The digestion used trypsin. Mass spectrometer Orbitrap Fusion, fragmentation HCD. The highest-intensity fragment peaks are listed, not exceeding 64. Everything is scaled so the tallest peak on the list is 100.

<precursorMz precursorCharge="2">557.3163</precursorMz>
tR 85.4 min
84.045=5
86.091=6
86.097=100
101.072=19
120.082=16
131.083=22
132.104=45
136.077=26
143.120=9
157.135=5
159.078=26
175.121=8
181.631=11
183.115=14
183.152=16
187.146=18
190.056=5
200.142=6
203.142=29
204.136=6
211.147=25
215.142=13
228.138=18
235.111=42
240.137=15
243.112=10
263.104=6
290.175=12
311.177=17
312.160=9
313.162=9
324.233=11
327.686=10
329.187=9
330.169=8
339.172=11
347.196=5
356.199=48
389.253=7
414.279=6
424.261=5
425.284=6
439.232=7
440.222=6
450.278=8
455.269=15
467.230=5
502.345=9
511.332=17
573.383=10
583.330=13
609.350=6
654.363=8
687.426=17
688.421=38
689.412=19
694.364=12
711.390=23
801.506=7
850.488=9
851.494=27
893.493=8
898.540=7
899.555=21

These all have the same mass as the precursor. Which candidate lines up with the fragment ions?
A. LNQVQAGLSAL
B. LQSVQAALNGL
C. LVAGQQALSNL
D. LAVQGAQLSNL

Best fit: A
Counting the matched b and y ions gives 9 for A, 2 for B, 1 for C and 1 for D.

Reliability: high
Fragment annotation: Imm-L/I = 86.097 | b3 = 356.199 | y1 = 132.104 | y2 = 203.142 | b7 = 711.390 | Imm-Q = 101.072 | b2 = 228.138 | b4 = 455.269 | b5 = 583.330 | b7-17 = 694.364 | y3 = 290.175 | b3-17 = 339.172 | AGLS internal = 329.187 | b6 = 654.363 | b9-18 = 893.493 | a2 = 200.142 | Imm-Q-17 = 84.045